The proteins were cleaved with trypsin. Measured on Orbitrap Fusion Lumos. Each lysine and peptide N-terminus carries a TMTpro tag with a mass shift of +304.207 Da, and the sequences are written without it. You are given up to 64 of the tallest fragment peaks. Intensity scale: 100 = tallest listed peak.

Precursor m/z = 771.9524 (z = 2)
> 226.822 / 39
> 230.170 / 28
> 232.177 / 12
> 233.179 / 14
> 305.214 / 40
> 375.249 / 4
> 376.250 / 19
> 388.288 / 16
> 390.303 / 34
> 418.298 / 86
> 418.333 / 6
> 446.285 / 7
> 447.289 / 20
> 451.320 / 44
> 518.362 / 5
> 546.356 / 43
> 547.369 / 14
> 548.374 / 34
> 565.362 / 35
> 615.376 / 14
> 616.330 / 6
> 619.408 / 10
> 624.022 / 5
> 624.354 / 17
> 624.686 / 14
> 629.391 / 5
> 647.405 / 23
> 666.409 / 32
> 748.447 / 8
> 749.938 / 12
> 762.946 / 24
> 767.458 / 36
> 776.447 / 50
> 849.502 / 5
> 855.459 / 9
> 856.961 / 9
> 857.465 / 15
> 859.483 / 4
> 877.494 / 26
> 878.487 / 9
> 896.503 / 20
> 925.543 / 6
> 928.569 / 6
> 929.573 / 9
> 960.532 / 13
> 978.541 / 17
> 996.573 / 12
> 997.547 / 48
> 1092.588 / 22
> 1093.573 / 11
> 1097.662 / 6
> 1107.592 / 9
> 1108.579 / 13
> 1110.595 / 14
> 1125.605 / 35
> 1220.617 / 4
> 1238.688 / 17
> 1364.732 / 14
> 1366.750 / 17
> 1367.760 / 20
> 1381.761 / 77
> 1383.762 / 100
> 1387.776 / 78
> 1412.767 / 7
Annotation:
intact tag: 305.214
a1: 390.303
b1: 418.298
y1: 451.320
a2: 518.362
b2: 546.356
y2: 565.362
a3: 619.408
b3-H2O: 629.391
b3: 647.405
y3: 666.409
a4: 748.447
prec-H2O²⁺: 762.946
y4: 767.458
b4: 776.447
a5: 849.502
b5-H2O: 859.483
b5: 877.494
y5-H2O: 878.487
y5: 896.503
b6-H2O: 960.532
b6: 978.541
y6: 997.547
b7: 1092.588
y7-H2O: 1107.592
y7-NH3: 1108.579
y7: 1125.605
ID: LQTETTNK
Conf.: 99%
Elemental formula: C54[13C]14H117N13[15N]4O22
Calculated monoisotopic mass: 1541.8910 Da
Precursor error: -0.5 ppm
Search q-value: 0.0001
Further peaks fit a co-eluting peptide: AAPAPAAAAPK (2+, m/z 772.48): b2 447.289, y2 548.374, b4 615.376, b8 925.543, y7 929.573, b9 996.573, y9 1097.662